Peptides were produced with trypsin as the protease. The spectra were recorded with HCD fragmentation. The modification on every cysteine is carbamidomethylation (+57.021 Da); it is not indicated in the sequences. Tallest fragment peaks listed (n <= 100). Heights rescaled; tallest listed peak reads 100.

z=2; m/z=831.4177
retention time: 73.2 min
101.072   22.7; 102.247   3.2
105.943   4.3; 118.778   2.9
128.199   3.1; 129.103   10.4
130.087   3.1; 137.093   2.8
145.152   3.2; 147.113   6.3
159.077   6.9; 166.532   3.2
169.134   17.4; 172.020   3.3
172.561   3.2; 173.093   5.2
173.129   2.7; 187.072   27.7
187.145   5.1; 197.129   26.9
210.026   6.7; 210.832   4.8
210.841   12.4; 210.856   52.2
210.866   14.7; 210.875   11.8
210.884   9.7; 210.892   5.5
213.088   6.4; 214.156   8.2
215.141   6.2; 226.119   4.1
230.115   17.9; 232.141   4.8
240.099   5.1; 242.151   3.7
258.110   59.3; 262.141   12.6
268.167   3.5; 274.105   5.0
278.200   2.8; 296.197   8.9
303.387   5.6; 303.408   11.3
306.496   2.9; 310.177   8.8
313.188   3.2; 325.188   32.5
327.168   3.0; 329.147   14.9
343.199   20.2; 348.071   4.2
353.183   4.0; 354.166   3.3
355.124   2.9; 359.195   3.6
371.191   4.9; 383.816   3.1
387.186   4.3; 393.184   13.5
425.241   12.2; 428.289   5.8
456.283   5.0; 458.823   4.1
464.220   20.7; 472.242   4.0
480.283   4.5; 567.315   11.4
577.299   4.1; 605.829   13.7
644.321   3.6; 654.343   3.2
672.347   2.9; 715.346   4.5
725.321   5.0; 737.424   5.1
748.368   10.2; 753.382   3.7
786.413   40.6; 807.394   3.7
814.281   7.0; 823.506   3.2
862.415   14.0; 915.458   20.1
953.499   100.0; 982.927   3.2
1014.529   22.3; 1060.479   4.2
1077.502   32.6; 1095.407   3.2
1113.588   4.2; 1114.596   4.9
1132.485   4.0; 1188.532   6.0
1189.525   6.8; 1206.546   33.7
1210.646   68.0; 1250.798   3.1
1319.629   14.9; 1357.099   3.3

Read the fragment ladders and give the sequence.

Precursor: m/z 831.4177; charge: 2+; neutral mass: 1660.821 Da.

y ions: C-terminus first, starting mass water plus a proton (19.018):
y1 147.113: +128.095 = K
y2 262.141: +115.028 = D
y3 393.184: +131.043 = M
y4 464.220: +71.036 = A
y5 577.299: +113.079 = L/I
y7 748.368: +171.069 = a mass that would fit G + N
y8 862.415: +114.047 = N
y10 1077.502: +215.087 = a mass that would fit N + T, or Q + S
y11 1206.546: +129.044 = E
y12 1319.629: +113.083 = L/I
MH+ - last y ion: 342.20 = a mass that would fit R + W

The b ions, taken from the N-terminus, build up from a proton (1.007):
b2 215.141: +214.134 = a mass that would fit L/I + T
b3 343.199: +128.058 = Q
b4 456.283: +113.084 = L/I

The steps fix [214.134]QLE[215.087]N[171.069]LAMDK, where a mass stands for residues that they leave open. Read L as L or I.

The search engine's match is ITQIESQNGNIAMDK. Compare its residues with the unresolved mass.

Gap 214.134 -> IT (214.132)
Gap 215.087 -> SQ (215.091)
Gap 171.069 -> GN (171.064)
Calculated mass 1660.809 Da; observed 1660.821 Da.

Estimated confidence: confident, 99%
Annotated peaks: y11+ = 1206.546; y10+ = 1077.502; b3-H2O+ = 325.188; b2-H2O+ = 197.129; immonium Q = 101.072; y4+ = 464.220; b3+ = 343.199; y12+ = 1319.629; y8+ = 862.415; y3+ = 393.184; y2+ = 262.141; b5-H2O+ = 567.315; y1-H2O+ = 129.103; y7+ = 748.368; y11-NH3+ = 1189.525; y1+ = 147.113; b2+ = 215.141; y11-H2O+ = 1188.532; a4+ = 428.289; a2+ = 187.145; b4+ = 456.283; QIE internal = 371.191; y13-H2O++ = 715.346; y10-NH3+ = 1060.479; y5+ = 577.299; TQIE internal = 472.242; QIE-H2O internal = 353.183; b6-H2O+ = 654.343; y1-NH3+ = 130.087